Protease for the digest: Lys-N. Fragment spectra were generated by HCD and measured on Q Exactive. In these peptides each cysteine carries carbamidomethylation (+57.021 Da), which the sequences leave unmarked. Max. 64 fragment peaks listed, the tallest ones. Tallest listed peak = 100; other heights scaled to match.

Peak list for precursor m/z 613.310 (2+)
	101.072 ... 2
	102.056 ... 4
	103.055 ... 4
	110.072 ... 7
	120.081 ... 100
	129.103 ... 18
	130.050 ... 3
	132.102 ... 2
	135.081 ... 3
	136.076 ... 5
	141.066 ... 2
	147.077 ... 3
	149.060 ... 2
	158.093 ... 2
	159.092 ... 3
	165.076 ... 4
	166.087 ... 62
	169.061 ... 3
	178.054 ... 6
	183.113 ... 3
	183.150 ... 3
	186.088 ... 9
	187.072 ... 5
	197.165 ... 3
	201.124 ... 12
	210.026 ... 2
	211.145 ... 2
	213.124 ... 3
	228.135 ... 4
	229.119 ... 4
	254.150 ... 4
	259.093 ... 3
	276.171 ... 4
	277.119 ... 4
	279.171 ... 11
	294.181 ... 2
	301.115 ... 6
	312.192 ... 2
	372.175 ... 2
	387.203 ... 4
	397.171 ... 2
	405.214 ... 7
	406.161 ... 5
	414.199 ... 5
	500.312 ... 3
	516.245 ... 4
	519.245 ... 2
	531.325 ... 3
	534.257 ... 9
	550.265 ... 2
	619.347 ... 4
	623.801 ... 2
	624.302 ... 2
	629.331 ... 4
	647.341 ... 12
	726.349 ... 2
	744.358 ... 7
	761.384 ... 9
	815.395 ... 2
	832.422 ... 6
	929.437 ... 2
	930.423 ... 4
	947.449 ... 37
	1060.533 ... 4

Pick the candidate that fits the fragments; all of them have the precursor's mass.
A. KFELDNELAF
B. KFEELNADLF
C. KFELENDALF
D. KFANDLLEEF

Answer: B

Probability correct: 0.99
Peak assignments: E immonium 102.056 | F immonium 120.081 | int. NA-CO 158.093 | y1 166.087 | int. NA 186.088 | int. AD 187.072 | int. DL-CO 201.124 | int. LN 228.135 | int. DL 229.119 | int. EE 259.093 | b2 276.171 | int. FE 277.119 | y2 279.171 | int. NAD 301.115 | int. EEL 372.175 | b3-H2O 387.203 | b3 405.214 | int. FEE 406.161 | int. LNAD 414.199 | b4-H2O 516.245 | int. FEEL 519.245 | b4 534.257 | a5 619.347 | b5-H2O 629.331 | b5 647.341 | b6-NH3 744.358 | b6 761.384 | b7-NH3 815.395 | b7 832.422 | b8-H2O 929.437 | b8-NH3 930.423 | b8 947.449 | b9 1060.533